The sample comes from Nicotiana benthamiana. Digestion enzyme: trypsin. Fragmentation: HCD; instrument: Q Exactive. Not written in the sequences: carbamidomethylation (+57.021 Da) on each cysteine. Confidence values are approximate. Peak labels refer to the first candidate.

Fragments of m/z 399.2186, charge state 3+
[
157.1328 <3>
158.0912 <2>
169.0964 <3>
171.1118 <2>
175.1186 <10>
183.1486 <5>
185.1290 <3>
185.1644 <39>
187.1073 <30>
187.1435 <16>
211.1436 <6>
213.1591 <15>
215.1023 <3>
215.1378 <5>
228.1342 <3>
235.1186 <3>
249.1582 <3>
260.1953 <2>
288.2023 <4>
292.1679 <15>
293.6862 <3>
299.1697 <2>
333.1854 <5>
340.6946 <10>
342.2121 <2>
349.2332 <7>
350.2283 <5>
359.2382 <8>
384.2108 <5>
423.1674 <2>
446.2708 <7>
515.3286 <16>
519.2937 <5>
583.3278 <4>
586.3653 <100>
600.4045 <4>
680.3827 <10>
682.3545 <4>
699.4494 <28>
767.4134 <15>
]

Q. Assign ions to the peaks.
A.
- 175.1186: y1
- 333.1854: y3
- 446.2708: y4
- 583.3278: y5
- 292.1679: y5(2+)
- 680.3827: y6
- 340.6946: y6(2+)
- 767.4134: y7
- 384.2108: y7(2+)
- 215.1023: b2
- 158.0912: y1-NH3
- 187.1073: a2

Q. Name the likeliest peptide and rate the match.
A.
#1 DVTISPHISAR (prob. 0.99)

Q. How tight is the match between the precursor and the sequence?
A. Calculation gives m/z 399.2192, hence an error of -1.4 ppm.

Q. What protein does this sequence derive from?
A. 2-hydroxyisoflavanone dehydratase (LOC107768141, A0A024AYA4, Nicotiana tabacum), residues 54 to 64.